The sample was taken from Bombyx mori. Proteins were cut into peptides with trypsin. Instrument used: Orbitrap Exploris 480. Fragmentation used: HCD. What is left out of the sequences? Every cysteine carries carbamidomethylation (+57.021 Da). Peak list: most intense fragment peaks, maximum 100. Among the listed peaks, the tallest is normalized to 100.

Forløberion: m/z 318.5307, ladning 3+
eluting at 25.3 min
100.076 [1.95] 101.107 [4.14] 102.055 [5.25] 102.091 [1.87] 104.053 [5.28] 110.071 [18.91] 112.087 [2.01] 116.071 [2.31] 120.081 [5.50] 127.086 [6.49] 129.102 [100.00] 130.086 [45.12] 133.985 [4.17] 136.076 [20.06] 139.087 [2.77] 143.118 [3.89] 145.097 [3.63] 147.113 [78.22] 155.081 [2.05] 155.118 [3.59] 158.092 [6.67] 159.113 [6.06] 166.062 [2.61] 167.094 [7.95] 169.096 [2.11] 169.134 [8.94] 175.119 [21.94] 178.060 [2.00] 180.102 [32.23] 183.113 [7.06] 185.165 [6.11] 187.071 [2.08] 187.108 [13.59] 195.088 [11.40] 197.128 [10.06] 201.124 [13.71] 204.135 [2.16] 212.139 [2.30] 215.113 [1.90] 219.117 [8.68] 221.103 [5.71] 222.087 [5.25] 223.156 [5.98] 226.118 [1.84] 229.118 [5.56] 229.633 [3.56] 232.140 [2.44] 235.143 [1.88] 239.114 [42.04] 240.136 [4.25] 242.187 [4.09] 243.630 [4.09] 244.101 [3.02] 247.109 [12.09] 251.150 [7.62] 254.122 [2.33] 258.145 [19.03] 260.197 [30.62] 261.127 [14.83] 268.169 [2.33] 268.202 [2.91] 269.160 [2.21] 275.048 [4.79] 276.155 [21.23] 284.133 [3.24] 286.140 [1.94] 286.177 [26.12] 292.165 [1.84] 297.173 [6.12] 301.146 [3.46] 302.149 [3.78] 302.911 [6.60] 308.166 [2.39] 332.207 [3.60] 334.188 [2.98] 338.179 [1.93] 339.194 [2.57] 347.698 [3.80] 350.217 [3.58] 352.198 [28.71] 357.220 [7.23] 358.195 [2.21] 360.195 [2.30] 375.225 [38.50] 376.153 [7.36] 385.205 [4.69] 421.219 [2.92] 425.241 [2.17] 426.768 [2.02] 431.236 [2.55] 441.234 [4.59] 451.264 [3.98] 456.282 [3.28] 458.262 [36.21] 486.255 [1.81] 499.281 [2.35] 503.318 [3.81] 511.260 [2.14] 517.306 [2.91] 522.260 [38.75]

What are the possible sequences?
1. THIVKN[Deamidated]LK	0.99

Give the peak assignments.
- 147.113: y1
- 260.197: y2
- 375.225: y3
- 503.318: y4
- 426.768: y7^2+
- 239.114: b2
- 352.198: b3
- 451.264: b4
- 347.698: b6^2+
- 129.102: y1-18
- 130.086: y1-17
- 242.187: y2-18
- 358.195: y3-17
- 221.103: b2-18
- 334.188: b3-18
- 350.217: internal HIV
- 456.282: internal IVKN[Deamidated]
- 101.107: immonium K
- 110.071: immonium H

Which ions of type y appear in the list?
y1, y2, y3, y4 and y7.

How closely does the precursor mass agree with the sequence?
Theory gives m/z 318.5308; the error is then -0.3 ppm.

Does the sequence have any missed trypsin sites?
1 found, after K5.